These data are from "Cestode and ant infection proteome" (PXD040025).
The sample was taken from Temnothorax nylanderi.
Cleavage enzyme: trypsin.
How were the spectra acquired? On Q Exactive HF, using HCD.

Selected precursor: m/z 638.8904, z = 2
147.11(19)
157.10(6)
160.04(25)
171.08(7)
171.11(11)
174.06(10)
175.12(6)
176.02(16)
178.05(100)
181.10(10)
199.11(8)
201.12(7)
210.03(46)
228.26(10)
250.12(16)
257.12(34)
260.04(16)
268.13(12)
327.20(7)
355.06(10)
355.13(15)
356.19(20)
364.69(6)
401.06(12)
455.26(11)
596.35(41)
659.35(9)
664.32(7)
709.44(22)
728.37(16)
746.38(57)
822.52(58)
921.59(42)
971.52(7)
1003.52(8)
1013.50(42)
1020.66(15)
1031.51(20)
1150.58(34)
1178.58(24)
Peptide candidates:
#1 GAQVVIIPAGVPR [99%]
Mods: none; Formula: C58H101N17O15; Mass error: -0.0 ppm; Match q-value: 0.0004
Peak identities:
175.12: y1
596.35: y6
709.44: y7
822.52: y8
921.59: y9
1020.66: y10
257.12: b3
356.19: b4
455.26: b5
327.20: int. QVV